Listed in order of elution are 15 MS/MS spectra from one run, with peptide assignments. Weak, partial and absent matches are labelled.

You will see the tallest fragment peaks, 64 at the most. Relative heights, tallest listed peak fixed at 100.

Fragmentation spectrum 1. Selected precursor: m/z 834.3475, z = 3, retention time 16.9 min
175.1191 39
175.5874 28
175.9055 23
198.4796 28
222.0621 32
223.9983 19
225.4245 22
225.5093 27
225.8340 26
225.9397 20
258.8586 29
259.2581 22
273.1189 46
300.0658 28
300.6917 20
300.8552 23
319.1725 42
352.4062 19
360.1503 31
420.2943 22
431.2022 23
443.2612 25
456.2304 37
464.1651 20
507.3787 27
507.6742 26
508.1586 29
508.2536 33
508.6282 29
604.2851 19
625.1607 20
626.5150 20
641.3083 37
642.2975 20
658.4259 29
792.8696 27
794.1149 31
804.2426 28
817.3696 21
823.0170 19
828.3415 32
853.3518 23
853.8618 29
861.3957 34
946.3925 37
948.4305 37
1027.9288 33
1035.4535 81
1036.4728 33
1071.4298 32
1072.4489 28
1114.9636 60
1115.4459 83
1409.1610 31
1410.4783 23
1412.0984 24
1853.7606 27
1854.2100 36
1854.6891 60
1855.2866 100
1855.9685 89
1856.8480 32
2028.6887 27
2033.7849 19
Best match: SGQSSYGQHSSGSSQ(+0.98)SSGYGQHGSR [0.60]; or SGQSSYGQ(+0.98)HSSGSSQSSGYGQHGSR [0.25]
Too few site-determining ions to place the modification firmly.
Interpreted peaks, taking the likeliest candidate: 1035.4535 y10, 1114.9636 y22++, 273.1189 b3, 319.1725 y3, 175.1191 y1, 948.4305 y9, 946.3925 y19++, 456.2304 y4, 641.3083 y6, 861.3957 y8, 1027.9288 y20++, 828.3415 prec-H2O+++, 1071.4298 y21++, 360.1503 b4, 853.8618 y17++, 431.2022 y8++

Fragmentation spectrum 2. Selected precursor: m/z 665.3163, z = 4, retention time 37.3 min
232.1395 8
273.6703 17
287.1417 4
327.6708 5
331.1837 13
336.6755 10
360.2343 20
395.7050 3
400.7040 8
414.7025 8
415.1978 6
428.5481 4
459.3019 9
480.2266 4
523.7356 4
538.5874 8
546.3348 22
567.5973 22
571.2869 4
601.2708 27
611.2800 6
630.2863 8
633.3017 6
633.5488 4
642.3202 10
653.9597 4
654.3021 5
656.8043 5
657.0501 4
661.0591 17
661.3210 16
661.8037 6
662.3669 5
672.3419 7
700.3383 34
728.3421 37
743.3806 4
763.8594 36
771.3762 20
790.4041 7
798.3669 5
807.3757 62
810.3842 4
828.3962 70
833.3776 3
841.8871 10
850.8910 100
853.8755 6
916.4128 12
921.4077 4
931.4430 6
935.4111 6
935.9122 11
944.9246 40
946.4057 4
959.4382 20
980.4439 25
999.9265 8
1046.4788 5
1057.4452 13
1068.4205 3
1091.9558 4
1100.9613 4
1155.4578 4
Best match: GLEWVSYISSSSSYTN(+0.98)YADSVKGR selected as M+1 [0.55]; or GLEWVSYISSSSSYTNYADSVKGR selected as M+2 [0.25]
The 1 Da shift has two readings: isotope or deamidation.
Interpreted peaks, taking the likeliest candidate: 546.3348 y5, 360.2343 y3, 273.6703 y5++, 331.1837 y6++, 459.3019 y4, 232.1395 y2

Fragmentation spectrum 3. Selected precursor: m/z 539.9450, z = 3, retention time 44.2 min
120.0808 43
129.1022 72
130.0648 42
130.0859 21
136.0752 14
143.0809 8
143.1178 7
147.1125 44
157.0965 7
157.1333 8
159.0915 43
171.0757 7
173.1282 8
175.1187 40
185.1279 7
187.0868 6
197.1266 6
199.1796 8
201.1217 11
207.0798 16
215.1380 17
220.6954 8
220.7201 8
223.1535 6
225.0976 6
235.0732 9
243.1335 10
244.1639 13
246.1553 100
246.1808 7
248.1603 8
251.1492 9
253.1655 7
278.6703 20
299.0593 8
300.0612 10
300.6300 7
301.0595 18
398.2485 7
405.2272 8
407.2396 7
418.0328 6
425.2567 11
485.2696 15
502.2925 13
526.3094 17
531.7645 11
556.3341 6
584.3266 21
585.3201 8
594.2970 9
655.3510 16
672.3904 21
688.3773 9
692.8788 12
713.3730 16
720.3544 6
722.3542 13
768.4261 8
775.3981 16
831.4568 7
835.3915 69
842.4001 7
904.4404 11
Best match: IRQWEESWQQVK selected as M+1 [0.99]
Modifications: none; Chemical formula: C73H109N21O21; Matched intensity: 31%
Interpreted peaks: 129.1022 y1-H2O, 147.1125 y1, 159.0915 imm(W), 584.3266 b4, 130.0859 y1-NH3, 775.3981 y6, 713.3730 b5, 485.2696 y4-NH3, 502.2925 y4, 904.4404 y7, 243.1335 y4-NH3++, 688.3773 y5, 246.1808 y2, 398.2485 b3, 253.1655 b2-NH3, 842.4001 b6, 556.3341 a4

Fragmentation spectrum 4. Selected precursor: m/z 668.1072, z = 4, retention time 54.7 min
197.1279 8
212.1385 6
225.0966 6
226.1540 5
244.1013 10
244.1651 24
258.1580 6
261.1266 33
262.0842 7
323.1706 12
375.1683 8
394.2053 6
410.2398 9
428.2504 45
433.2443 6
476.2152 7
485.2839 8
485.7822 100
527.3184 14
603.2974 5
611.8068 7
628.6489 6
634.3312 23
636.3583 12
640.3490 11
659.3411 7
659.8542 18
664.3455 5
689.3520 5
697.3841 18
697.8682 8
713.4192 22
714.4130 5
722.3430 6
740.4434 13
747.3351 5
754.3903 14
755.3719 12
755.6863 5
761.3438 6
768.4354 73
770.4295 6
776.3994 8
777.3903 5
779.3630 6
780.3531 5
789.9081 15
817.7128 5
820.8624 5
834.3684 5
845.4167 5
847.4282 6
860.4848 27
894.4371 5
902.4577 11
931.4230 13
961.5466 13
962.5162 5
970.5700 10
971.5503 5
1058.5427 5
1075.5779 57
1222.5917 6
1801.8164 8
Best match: LAGRDALAPPQANGGPPDPGFLRPQR selected as M+1 [0.90]
Modifications: none; Chemical formula: C117H186N38O34; Matched intensity: 36%
Interpreted peaks: 485.7822 y8++, 768.4354 b8, 634.3312 y18+++, 659.8542 y12-H2O++, 789.9081 y15++, 754.3903 y14++, 740.4434 a8, 323.1706 internal PPQ, 902.4577 y17++, 640.3490 y11++, 433.2443 b9++, 394.2053 internal APPQ, 845.4167 y16-NH3++

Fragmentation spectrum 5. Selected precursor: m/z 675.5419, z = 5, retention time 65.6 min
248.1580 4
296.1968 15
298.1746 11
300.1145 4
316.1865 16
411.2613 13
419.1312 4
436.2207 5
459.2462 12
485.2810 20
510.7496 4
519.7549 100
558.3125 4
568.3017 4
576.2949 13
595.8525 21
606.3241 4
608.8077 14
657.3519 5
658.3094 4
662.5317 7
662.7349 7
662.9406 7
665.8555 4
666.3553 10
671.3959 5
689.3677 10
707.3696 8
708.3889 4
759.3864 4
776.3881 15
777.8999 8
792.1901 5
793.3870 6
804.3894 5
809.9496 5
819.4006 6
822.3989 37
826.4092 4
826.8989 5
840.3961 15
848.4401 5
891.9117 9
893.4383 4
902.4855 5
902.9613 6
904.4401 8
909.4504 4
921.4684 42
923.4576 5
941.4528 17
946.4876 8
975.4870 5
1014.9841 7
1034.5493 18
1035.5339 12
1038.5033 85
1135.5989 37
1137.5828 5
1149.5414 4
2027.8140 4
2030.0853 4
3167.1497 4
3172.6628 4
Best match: ASEPAGGPRREDIVDTMVFKPSDVM(+15.99)LVHFR selected as M+1 [0.90]
Modifications: oxidation on M25; Chemical formula: C147H234N42O45S2; Matched intensity: 11%
Interpreted peaks: 941.4528 b18++, 608.8077 y10++, 459.2462 y3, 891.9117 b17++, 1014.9841 b19++, 902.9613 y15-H2O++, 819.4006 b23+++, 671.3959 y5, 826.4092 b16++, 558.3125 y4

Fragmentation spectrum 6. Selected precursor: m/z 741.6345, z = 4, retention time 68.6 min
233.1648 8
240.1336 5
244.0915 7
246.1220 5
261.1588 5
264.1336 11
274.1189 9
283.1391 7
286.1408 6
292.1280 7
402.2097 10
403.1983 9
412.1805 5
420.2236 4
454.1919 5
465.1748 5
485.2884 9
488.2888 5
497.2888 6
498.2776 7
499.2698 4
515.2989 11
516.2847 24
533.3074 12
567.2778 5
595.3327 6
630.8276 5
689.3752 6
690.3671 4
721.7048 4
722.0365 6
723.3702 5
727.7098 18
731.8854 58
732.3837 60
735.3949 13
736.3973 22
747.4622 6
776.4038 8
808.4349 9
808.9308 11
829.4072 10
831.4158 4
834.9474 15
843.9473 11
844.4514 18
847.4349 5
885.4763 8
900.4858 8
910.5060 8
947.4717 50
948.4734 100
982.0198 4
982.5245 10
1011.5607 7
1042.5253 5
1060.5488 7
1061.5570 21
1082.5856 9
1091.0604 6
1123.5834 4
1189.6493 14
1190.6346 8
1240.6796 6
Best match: ANGEVLPTPGQETPTPIHDLSASDFLKK selected as M+1 [0.35]; or AN(+0.98)GEVLPTPGQETPTPIHDLSASDFLKK [0.25]
The 1 Da shift has two readings: isotope or deamidation.
Interpreted peaks, taking the likeliest candidate: 727.7098 y20+++, 834.9474 y15++, 885.4763 y16++, 1091.0604 y20++, 630.8276 y11++, 567.2778 b6-NH3, 1042.5253 y19++, 454.1919 b5-NH3, 1123.5834 y10

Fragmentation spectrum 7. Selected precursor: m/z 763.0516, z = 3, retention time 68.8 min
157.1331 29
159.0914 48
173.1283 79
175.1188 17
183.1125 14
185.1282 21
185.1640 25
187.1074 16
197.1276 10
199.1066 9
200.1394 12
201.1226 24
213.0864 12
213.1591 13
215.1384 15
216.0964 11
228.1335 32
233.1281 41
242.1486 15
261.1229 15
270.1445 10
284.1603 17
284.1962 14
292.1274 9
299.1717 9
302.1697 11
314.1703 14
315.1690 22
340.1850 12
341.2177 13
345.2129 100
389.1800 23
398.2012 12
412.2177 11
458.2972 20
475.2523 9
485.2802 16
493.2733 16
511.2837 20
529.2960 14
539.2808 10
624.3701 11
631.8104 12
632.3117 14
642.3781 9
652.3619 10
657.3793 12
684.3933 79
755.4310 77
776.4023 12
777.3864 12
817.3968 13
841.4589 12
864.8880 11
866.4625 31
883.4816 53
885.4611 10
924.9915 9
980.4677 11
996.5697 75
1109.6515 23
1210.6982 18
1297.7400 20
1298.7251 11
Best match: unidentified

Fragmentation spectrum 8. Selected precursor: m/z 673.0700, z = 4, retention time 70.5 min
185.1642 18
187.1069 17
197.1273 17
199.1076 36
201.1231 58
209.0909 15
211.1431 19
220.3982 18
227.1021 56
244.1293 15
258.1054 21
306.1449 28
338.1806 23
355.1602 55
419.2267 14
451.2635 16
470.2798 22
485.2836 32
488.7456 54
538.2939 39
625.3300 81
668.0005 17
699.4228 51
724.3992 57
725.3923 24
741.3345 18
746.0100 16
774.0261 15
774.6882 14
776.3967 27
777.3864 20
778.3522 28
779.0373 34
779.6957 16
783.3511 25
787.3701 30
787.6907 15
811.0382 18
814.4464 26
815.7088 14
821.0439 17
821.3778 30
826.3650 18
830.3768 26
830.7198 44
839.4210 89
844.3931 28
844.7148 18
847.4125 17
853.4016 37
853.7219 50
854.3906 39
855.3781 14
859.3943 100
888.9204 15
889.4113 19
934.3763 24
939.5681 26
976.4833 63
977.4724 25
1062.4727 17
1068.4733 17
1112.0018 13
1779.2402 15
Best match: ISM(+15.99)FCHVEPE(-18.01)QVICVHDVSSIYR [0.15]; or ISM(+15.99)FCHVE(-18.01)PEQVICVHDVSSIYR [0.15]
Too few site-determining ions to place the modification firmly.
Interpreted peaks, taking the likeliest candidate: 859.3943 y22+++, 839.4210 y7, 625.3300 y5, 976.4833 y8, 201.1231 b2, 724.3992 y6, 488.7456 y8++, 538.2939 y4, 830.3768 y21+++, 338.1806 y2, 451.2635 y3

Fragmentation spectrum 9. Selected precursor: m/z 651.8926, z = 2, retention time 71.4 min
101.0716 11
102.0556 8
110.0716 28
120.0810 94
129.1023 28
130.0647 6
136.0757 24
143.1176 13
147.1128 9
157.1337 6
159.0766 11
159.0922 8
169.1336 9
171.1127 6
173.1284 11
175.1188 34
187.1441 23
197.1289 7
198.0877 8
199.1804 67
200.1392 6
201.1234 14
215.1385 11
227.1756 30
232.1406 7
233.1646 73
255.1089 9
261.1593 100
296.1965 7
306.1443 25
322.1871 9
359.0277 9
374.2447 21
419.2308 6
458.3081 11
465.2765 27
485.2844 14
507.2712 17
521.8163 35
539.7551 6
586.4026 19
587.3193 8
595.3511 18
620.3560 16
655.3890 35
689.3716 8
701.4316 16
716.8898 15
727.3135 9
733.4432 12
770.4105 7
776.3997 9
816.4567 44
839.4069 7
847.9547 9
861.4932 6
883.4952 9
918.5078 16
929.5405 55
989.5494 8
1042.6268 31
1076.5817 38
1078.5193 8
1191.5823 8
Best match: LFIIDDKGILR [0.99]
Modifications: none; Chemical formula: C61H103N15O16; Mass error: -0.1 ppm; Matched intensity: 55%
Interpreted peaks: 261.1593 b2, 120.0810 imm(F), 233.1646 a2, 199.1804 internal II-CO, 929.5405 y8, 816.4567 y7, 521.8163 y9++, 175.1188 y1, 1042.6268 y9, 227.1756 internal II, 465.2765 y8++, 374.2447 b3, 586.4026 y5, 595.3511 y10++, 701.4316 y6, 143.1176 internal GI-CO, 458.3081 y4, 171.1127 internal GI

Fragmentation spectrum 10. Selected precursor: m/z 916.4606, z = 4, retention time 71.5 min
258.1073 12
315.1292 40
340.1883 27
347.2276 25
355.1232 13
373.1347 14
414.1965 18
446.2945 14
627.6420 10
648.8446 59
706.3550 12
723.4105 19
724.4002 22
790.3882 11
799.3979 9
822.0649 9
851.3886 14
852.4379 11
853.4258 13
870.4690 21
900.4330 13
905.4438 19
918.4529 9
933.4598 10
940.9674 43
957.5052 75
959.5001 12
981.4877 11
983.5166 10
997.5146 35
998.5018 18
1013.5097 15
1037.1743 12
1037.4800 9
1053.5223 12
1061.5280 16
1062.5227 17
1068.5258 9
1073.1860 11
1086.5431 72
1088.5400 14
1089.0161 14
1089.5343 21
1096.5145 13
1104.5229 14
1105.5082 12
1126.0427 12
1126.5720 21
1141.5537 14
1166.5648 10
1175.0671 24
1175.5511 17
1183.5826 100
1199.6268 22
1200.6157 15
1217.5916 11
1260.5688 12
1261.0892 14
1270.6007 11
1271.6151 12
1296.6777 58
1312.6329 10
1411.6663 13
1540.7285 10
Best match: NEAVQKETLQEGPKQEALQEDPLESFNYVLSK selected as M+1 [0.99]
Modifications: none; Chemical formula: C160H253N41O57; Matched intensity: 65%
Interpreted peaks: 1183.5826 b21++, 957.5052 y8, 1086.5431 y9, 648.8446 y11++, 1296.6777 y11, 940.9674 b17++, 315.1292 b3, 997.5146 b18++, 340.1883 internal PLE, 347.2276 y3, 1175.0671 b21-NH3++, 1199.6268 y10, 870.4690 y7, 723.4105 y6, 905.4438 b16++, 414.1965 b4, 1061.5280 b19++, 1013.5097 b9, 446.2945 y4, 373.1347 internal QED, 900.4330 b8, 355.1232 internal QED-H2O, 1126.0427 b20++, 258.1073 internal QE, 706.3550 y12++, 1540.7285 y13, 627.6420 b17+++, 1068.5258 y9-H2O, 918.4529 y16-NH3++, 799.3979 b7

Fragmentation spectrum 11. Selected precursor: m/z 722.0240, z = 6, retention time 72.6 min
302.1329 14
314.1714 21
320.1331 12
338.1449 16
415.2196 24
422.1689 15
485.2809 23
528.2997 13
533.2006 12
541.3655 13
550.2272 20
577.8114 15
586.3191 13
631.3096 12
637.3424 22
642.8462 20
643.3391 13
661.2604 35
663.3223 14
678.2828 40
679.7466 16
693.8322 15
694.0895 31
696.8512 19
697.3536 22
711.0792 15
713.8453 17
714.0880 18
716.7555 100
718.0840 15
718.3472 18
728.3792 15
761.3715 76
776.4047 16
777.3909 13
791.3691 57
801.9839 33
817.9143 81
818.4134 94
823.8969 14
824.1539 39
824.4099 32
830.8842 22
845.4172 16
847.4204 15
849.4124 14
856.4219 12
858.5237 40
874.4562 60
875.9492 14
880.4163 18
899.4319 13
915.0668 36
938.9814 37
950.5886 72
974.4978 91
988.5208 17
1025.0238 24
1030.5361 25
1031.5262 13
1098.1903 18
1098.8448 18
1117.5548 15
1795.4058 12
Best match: LKNEIPNSHILDQYRNASNPLAHYDTTADEILQQCDGK selected as M+2 [0.50]
Interpreted peaks: 791.3691 y7, 678.2828 y6, 661.2604 y6-NH3, 550.2272 y5, 1098.1903 b29+++, 422.1689 y4, 302.1329 y3-NH3, 533.2006 y5-NH3

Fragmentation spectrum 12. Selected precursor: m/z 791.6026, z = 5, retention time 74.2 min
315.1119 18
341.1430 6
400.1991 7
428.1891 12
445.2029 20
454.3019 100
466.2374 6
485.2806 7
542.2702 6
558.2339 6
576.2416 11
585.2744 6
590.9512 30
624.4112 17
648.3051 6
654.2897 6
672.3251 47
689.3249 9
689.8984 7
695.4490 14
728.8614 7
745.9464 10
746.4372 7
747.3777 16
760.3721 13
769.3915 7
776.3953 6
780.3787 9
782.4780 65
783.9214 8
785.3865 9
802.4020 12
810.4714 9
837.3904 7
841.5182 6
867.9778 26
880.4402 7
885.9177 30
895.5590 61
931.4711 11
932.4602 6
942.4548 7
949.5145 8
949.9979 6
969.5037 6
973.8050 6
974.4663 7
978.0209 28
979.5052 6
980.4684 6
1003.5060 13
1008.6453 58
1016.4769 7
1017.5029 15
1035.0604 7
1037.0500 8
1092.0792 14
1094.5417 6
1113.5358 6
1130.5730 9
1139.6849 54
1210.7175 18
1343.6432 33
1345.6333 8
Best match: VNLKKPQHVFSVLEDYGLDPNCIPENPHNIYFGR selected as M+1 [0.90]
Modifications: none; Chemical formula: C180H270N48O51S; Matched intensity: 32%
Interpreted peaks: 672.3251 y11++, 1343.6432 y11, 590.9512 y15+++, 885.9177 y15++, 978.0209 b17++, 867.9778 b15++, 315.1119 internal PNC, 1092.0792 b19++, 1003.5060 y8, 745.9464 b13++, 780.3787 y13++, 810.4714 b14++, 949.5145 b16++, 728.8614 y12++, 837.3904 y14++, 769.3915 y6, 969.5037 b17-NH3++, 654.2897 internal PNCIPE, 341.1430 internal PEN, 542.2702 y4

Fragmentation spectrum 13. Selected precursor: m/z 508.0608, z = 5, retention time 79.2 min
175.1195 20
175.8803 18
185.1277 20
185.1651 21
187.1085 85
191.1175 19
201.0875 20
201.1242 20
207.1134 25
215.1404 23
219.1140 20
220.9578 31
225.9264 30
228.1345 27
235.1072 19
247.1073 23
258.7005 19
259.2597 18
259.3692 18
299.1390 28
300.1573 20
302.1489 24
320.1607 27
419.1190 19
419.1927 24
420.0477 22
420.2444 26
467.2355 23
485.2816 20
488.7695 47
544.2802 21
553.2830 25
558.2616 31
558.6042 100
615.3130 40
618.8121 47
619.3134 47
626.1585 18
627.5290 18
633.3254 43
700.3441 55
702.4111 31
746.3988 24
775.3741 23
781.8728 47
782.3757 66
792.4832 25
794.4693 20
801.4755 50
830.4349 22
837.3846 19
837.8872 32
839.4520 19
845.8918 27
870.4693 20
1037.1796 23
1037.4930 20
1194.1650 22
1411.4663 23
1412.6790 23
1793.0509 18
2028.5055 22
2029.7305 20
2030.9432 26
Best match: FATLAELVQYYMEHHGQLKEK selected as M+1 [0.99]
Modifications: none; Chemical formula: C116H175N29O33S; Matched intensity: 40%
Interpreted peaks: 782.3757 y12++ isotope, 700.3441 y11++, 619.3134 y10++ isotope, 781.8728 y12++, 488.7695 y8++, 618.8121 y10++, 633.3254 b6, 615.3130 b6-H2O, 837.8872 y13-NH3++ isotope, 702.4111 y6, 320.1607 b3, 845.8918 y13++, 420.2444 y7++, 553.2830 y9++, 746.3988 b7, 302.1489 b3-H2O, 1412.6790 b12-H2O, 467.2355 y11+++, 544.2802 y9-H2O++, 219.1140 b2, 837.3846 y13-NH3++, 191.1175 a2

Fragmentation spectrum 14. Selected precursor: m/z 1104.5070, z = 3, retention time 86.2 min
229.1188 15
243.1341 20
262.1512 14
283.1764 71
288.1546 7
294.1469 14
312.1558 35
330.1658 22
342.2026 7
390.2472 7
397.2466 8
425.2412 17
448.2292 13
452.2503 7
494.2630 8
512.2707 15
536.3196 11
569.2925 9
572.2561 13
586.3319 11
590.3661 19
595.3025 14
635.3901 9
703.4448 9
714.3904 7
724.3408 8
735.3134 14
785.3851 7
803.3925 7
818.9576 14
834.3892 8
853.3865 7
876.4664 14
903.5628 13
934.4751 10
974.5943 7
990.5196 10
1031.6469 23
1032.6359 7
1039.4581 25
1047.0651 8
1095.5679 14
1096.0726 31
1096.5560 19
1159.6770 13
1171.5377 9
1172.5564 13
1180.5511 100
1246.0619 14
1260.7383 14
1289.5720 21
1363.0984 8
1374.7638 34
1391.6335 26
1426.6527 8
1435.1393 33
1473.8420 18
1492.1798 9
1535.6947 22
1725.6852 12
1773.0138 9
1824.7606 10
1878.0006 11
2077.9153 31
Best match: ELSLSGFSMPGKPGVVCVE(-18.01)GP(+15.99)QSACEEFWSR [0.20]; or ELSLSGFSMPGKP(+15.99)GVVCVE(-18.01)GPQSACEEFWSR [0.15]
Too few site-determining ions to place the modification firmly.
Interpreted peaks, taking the likeliest candidate: 1180.5511 y22++, 283.1764 internal PGK, 312.1558 b3-H2O, 1435.1393 y27++, 2077.9153 y19, 1391.6335 y26++, 1039.4581 y19++, 330.1658 b3, 1289.5720 y24++, 243.1341 b2, 425.2412 b4-H2O, 512.2707 b5-H2O, 1246.0619 y23++, 262.1512 y2, 595.3025 y4, 448.2292 y3, 1725.6852 y15, 536.3196 internal PGKPGV, 1824.7606 y16, 1171.5377 y22-H2O++, 569.2925 b6-H2O, 1363.0984 y25++, 1426.6527 y27-NH3++, 724.3408 y5, 288.1546 internal SLS, 803.3925 b8-H2O, 853.3865 y6

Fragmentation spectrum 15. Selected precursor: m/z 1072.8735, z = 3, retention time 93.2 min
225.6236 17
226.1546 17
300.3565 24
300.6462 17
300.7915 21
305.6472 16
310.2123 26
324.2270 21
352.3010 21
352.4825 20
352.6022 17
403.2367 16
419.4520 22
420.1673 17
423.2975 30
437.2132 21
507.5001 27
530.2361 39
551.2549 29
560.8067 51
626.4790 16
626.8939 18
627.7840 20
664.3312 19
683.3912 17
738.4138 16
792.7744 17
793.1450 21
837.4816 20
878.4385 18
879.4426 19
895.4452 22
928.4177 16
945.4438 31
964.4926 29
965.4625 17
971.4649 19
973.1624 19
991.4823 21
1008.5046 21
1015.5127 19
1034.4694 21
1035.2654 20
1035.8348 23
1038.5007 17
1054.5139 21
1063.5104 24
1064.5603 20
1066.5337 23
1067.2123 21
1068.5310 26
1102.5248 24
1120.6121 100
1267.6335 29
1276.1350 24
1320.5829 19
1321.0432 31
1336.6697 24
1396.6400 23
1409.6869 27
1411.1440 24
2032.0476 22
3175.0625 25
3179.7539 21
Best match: LPLVVEDFVKDSGACFSASEPDAVHVVLDR selected as M+2 [0.60]
Interpreted peaks: 1120.6121 y10, 560.8067 y10++, 423.2975 b4, 310.2123 internal PLV, 1336.6697 y12, 1066.5337 prec-NH3+++, 1396.6400 y26++, 895.4452 b17-H2O++, 324.2270 b3, 837.4816 y7, 971.4649 y19-H2O++, 403.2367 y3, 738.4138 y6, 928.4177 y18-NH3++

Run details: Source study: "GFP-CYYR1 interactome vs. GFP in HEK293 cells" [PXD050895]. The analysed material came from Homo sapiens. GFP-Trap pull-down from transfected HEK293 lysates, on-bead trypsin/LysC digestion, C18 StageTip desalting; nanoLC (50 cm C18, 91 min gradient) on Q Exactive HF-X, data-dependent top-20 HCD, label-free quantification. Experimental condition: strain: HEK293; material: cell lysate; extract: GFP-Trap affinity pull-down. Proteins were digested with trypsin. Setup: Q Exactive HF-X, HCD.